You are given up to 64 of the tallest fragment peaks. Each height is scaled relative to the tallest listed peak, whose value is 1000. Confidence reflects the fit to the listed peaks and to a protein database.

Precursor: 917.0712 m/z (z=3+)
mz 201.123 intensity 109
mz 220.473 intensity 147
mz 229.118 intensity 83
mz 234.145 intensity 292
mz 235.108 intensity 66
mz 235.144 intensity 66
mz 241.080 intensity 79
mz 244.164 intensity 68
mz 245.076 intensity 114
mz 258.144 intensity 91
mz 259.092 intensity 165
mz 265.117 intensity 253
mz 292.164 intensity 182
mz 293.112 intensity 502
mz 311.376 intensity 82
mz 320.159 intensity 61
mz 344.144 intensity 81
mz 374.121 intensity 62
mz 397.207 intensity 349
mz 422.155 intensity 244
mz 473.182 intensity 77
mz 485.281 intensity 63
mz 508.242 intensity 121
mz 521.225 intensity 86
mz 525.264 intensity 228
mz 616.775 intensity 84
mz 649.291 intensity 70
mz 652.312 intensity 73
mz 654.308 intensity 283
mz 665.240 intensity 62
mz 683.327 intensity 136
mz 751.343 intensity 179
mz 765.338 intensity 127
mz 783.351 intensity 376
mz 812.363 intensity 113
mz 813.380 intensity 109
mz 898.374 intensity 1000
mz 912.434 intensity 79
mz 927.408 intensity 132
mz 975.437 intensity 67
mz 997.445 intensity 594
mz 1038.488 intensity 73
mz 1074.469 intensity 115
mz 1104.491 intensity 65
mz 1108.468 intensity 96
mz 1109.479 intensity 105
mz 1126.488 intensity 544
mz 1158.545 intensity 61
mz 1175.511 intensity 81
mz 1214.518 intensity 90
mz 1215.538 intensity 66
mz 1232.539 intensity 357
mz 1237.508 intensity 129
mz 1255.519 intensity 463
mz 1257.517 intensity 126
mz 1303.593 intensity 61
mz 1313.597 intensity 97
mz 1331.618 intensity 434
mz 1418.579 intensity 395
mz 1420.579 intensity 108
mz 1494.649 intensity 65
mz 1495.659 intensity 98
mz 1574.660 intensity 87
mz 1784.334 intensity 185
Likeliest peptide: YKYEVEDFTGVYEEVDEEQYSK
Estimated confidence: confident
Precursor error: -1.8 ppm
Share of listed intensity explained: 82%
Bonds covered: 16 of 21
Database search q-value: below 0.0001
From protein: DNA polymerase alpha catalytic subunit (POLA1, P09884)
Location: 47-68
Neutral mass: 2748.192 Da
Identified fragments: {"int EV-CO": 201.123, "int EV": 229.118, "y2": 234.145, "int EE-H2O": 241.080, "int ED": 245.076, "int TGV": 258.144, "int EE": 259.092, "int YE-CO": 265.117, "b2": 292.164, "int YE": 293.112, "int GVY": 320.159, "int VED": 344.144, "y3": 397.207, "int YEE": 422.155, "int EVED": 473.182, "y4-NH3": 508.242, "int YEVE": 521.225, "y4": 525.264, "b10++": 616.775, "y5": 654.308, "b5": 683.327, "y6-H2O": 765.338, "y6": 783.351, "b13++": 812.363, "y7": 898.374, "b7": 927.408, "y8": 997.445, "b8": 1074.469, "y9-H2O": 1108.468, "y9-NH3": 1109.479, "y9": 1126.488, "b9": 1175.511, "b10-H2O": 1214.518, "b10-NH3": 1215.538, "b10": 1232.539, "y10-H2O": 1237.508, "y10": 1255.519, "b11-H2O": 1313.597, "b11": 1331.618, "y11": 1418.579, "y13": 1574.660}

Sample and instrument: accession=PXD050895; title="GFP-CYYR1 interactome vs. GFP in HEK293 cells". Source organism: Homo sapiens. Cleavage enzyme: trypsin. Spectra from Q Exactive HF-X, fragmentation method HCD.